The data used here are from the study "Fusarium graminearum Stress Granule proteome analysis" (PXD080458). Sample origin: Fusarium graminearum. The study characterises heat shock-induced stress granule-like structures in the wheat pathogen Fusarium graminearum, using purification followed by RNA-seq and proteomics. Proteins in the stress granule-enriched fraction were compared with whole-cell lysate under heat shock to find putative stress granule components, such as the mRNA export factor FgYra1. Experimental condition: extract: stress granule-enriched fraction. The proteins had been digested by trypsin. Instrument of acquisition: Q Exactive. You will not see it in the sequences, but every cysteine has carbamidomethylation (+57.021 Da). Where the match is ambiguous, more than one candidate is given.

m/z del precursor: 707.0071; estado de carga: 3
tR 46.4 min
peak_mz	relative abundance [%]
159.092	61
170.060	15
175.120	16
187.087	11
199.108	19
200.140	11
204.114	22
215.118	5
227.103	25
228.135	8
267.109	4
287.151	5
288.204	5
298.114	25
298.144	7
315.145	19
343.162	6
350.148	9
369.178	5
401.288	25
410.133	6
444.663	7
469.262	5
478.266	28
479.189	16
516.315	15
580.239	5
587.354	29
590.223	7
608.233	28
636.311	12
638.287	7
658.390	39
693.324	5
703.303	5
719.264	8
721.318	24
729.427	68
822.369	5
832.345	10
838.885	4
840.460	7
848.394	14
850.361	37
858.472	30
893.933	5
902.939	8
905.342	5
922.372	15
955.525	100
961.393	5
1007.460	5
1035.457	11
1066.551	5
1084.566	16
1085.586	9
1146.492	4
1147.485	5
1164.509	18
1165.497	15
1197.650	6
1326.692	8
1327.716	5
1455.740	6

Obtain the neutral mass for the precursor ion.
2117.999 Da, from (m/z − 1.00728) × 3.

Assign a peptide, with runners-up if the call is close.
WQPDHEEIEPEAAADLIR [99%]

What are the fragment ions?
W immonium = 159.092 | y1 = 175.120 | EP-CO internal = 199.108 | EP internal = 227.103 | HE internal = 267.109 | a2 = 287.151 | y2 = 288.204 | b2 = 315.145 | EAAA internal = 343.162 | PDH internal = 350.148 | PEAA internal = 369.178 | y3 = 401.288 | y9-H2O++ = 469.262 | y9++ = 478.266 | PDHE internal = 479.189 | y4 = 516.315 | y5 = 587.354 | PDHEE internal = 608.233 | y6 = 658.390 | PDHEEI internal = 721.318 | y7 = 729.427 | y8-H2O = 840.460 | y8 = 858.472 | y16-H2O++ = 893.933 | y16++ = 902.939 | b7-NH3 = 905.342 | b7 = 922.372 | y9 = 955.525 | a8 = 1007.460 | b8 = 1035.457 | y10-H2O = 1066.551 | y10 = 1084.566 | b9-H2O = 1146.492 | b9-H2O M+1 = 1147.485 | b9 = 1164.509 | y11 = 1197.650 | y12 = 1326.692 | y13 = 1455.740

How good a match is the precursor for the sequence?
Error in ppm: -1.1 (calculated m/z 707.0079).